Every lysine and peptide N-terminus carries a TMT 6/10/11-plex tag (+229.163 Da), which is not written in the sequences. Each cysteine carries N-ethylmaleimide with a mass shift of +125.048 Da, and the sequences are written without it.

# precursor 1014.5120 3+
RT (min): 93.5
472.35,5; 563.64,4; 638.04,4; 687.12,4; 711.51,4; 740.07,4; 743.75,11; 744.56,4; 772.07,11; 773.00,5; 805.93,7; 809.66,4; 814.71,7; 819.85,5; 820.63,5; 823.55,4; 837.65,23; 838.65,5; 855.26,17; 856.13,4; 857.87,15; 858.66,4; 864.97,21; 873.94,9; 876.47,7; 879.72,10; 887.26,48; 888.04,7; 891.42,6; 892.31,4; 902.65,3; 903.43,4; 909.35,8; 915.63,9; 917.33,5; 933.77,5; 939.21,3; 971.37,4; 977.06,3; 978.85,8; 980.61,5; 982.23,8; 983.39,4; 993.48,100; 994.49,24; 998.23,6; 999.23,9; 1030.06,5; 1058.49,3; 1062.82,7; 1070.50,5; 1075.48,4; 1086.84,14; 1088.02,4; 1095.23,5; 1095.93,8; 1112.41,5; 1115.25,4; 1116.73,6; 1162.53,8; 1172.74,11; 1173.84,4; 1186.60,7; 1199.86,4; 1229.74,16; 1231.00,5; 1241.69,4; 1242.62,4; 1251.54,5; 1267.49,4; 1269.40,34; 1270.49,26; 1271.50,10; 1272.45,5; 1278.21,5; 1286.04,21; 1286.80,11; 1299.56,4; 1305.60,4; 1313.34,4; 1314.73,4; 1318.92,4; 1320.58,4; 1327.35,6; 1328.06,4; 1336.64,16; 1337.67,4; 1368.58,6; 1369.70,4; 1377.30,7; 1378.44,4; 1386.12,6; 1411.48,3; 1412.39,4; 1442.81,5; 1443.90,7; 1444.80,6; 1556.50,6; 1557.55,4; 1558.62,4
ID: EEIKPVM(+15.99)ALGMVPMCSYQMER - probable
Molecular formula: C126[13C]8H219N29[15N]2O38S5
Intensity explained: 34%
Backbone bonds with an ion: 6 of 20
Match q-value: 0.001
Protein: Carnitine O-palmitoyltransferase 1, muscle isoform (Cpt1b, Q924X2)
Protein positions: 291-311
Precursor neutral mass: 3040.514 Da
Order taken from the database: E1-P5, V6-L9, M14-R21
Annotated peaks: 743.75 -> b9++, 772.07 -> b10++, 837.65 -> b11++, 887.26 -> b12++, 993.48 -> y16++, 1172.74 -> y8, 1173.84 -> y8 M+1, 1251.54 -> y9-H2O, 1269.40 -> y9, 1270.49 -> y9 M+1, 1368.58 -> y10, 1556.50 -> y12, 1557.55 -> y12 M+1

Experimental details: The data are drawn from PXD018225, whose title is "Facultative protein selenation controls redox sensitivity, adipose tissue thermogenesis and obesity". The sample is from Mus musculus. The protease here was trypsin. The fragmentation method was CID, and the measurements were made on LTQ Orbitrap Velos. The fragment scans are low resolution (about ±0.5 m/z).